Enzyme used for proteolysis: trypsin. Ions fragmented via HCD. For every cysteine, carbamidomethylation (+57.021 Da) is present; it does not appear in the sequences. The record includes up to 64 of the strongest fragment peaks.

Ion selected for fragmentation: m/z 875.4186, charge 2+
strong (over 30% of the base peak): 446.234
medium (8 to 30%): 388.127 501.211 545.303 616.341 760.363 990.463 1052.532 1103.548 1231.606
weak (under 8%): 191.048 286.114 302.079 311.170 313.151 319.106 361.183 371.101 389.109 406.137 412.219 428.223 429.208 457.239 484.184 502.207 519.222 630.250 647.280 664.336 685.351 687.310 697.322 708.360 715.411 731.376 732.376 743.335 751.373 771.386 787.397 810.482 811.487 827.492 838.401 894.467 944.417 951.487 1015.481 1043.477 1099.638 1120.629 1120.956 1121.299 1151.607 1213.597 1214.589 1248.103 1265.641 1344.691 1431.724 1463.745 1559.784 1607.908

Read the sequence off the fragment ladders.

Charge 2+ and m/z 875.4186 put the neutral mass of the precursor at 1748.823 Da.

From the C-terminus, the y series, with water plus one proton (19.018) as its origin:
y(n) 446.234: +427.216 = a gap, not read here
y(n) 545.303: +99.069 = V
y(n) 616.341: +71.038 = A
y(n) 715.411: +99.070 = V
y(n) 990.463: +275.052 = a gap, perhaps C(+57.02) + D
y(n) 1103.548: +113.085 = L/I
y(n) 1231.606: +128.058 = Q
y(n) 1344.691: +113.085 = L/I
y(n) 1431.724: +87.033 = S
y(n) 1559.784: +128.060 = Q
From the last y ion up to MH+: 190.05 = M(+15.99) with the terminal +43.01

b ladder, read from the N-terminal end, beginning with a proton (1.007):
b1 191.048: +190.041 = M(+15.99) with the terminal +43.01
b2 319.106: +128.058 = Q
b3 406.137: +87.031 = S
b4 519.222: +113.085 = L/I
b5 647.280: +128.058 = Q
b6 760.363: +113.083 = L/I

These singly charged ions give only part of the sequence: [Carbamyl]-M[Oxidation]QSLQL{275.052}VAV{427.216}. L = Leu or Ile.

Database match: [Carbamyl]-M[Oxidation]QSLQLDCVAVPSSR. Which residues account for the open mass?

275.052: DC[Carbamidomethyl], 275.058 by calculation
427.216: PSSR, 427.218 by calculation
Total: 1748.819 Da calculated, 1748.823 Da from the precursor.

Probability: 99%
Peak annotations: 191.048 b1, 302.079 b2-NH3, 319.106 b2, 388.127 b3-H2O, 389.109 b3-NH3, 406.137 b3, 428.223 y4-H2O, 429.208 y4-NH3, 446.234 y4, 457.239 internal QSLQ, 501.211 b4-H2O, 519.222 b4, 545.303 y5, 616.341 y6, 630.250 b5-NH3, 647.280 b5, 664.336 y12-NH3²⁺, 715.411 y7, 743.335 b6-NH3, 760.363 b6, 771.386 y14-H2O²⁺, 990.463 y9, 1103.548 y10, 1213.597 y11-H2O, 1214.589 y11-NH3, 1231.606 y11, 1344.691 y12, 1431.724 y13, 1559.784 y14